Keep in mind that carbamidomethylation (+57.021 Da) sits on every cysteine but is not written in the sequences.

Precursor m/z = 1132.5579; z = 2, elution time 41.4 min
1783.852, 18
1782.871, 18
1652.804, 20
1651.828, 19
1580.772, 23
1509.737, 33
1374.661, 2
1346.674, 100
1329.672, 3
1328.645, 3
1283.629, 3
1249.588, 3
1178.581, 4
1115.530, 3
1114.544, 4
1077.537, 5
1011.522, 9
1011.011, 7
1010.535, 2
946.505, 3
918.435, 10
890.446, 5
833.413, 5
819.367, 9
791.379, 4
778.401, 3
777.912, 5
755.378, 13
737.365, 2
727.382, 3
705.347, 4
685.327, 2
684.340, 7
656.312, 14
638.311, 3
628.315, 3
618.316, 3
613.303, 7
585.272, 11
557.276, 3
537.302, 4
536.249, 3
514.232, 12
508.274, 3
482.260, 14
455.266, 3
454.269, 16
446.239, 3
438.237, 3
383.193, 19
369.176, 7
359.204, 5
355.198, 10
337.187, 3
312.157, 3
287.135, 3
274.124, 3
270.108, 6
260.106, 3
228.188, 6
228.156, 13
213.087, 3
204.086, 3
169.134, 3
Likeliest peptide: VPDGIMAAYPATMLQSTASPSR (confidence 0.99)
Molecular formula: C97H158N26O32S2 | Error: +1.6 ppm | Cleavages seen: 15 of 21 | Source protein: Hormone-sensitive lipase (LIPE, A0A5F5PSX1) | Protein's organism: Equus caballus | Measured neutral mass: 2263.101 Da | Order not shown by the fragments: V1-D3, P10-A11, T17-A18, P20-R22
Explained peaks:
1783.852, 18 n/a
1782.871, 18 y17
1652.804, 20 n/a
1651.828, 19 y16
1580.772, 23 y15
1509.737, 33 y14
1374.661, 2 n/a
1346.674, 100 y13
1329.672, 3 y13-NH3
1328.645, 3 y13-H2O
1283.629, 3 n/a
1249.588, 3 n/a
1178.581, 4 y11
1115.530, 3 n/a
1114.544, 4 n/a
1077.537, 5 y10
1011.522, 9 n/a
1011.011, 7 n/a
1010.535, 2 n/a
946.505, 3 y9
918.435, 10 b9
890.446, 5 a9
833.413, 5 y8
819.367, 9 n/a
791.379, 4 n/a
778.401, 3 n/a
777.912, 5 n/a
755.378, 13 b8
737.365, 2 b8-H2O
727.382, 3 a8
705.347, 4 y7
685.327, 2 n/a
684.340, 7 b7
656.312, 14 n/a
638.311, 3 n/a
628.315, 3 n/a
618.316, 3 y6
613.303, 7 b6
585.272, 11 int. PDGIMA
557.276, 3 n/a
537.302, 4 n/a
536.249, 3 n/a
514.232, 12 int. PDGIM
508.274, 3 n/a
482.260, 14 b5
455.266, 3 n/a
454.269, 16 a5
446.239, 3 y4
438.237, 3 n/a
383.193, 19 int. PDGI
369.176, 7 b4
359.204, 5 y3
355.198, 10 n/a
337.187, 3 n/a
312.157, 3 b3
287.135, 3 n/a
274.124, 3 int. MAA
270.108, 6 int. PDG
260.106, 3 n/a
228.188, 6 n/a
228.156, 13 n/a
213.087, 3 int. PD
204.086, 3 n/a
169.134, 3 a2

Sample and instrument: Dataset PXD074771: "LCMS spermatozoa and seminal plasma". Taxonomy: Equus caballus. Conditions of this sample: material: spermatozoa (semen pellet). The digesting enzyme was trypsin. Data were collected with HCD fragmentation on Q Exactive HF.